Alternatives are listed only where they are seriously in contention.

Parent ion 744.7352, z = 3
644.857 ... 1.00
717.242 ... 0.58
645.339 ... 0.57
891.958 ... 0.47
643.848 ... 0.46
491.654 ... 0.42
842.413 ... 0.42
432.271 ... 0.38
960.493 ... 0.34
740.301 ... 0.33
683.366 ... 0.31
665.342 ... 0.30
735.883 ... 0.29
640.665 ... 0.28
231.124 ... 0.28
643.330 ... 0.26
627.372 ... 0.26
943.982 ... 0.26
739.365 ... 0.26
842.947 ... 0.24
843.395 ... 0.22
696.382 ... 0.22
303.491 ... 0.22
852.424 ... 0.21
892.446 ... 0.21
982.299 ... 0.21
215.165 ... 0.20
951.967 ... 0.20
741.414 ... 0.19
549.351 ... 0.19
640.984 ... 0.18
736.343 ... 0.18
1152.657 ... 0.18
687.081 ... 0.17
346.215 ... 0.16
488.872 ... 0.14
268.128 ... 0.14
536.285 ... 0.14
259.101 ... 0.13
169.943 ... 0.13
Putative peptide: ALKHVSDDMKTHKNPALKAQ, probability 90%
Mods: none
Molecular formula: C96H162N30O29S
Theoretical neutral mass: 2231.1845 Da
Precursor mass error: -0.3 ppm
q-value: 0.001
Observed mass: 2231.184 Da
What each peak is: [(891.958, "y16^2"), (842.413, "y15^2"), (432.271, "b4-18"), (960.493, "y17^2"), (627.372, "y6"), (943.982, "b17^2"), (842.947, "b15-18^2"), (951.967, "y17-17^2"), (741.414, "y7"), (549.351, "b5"), (346.215, "y3")]

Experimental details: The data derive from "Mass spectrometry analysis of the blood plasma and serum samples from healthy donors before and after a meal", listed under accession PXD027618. The material is from Homo sapiens. Enzyme field: none; sample not digested. Instrument = Q Exactive HF.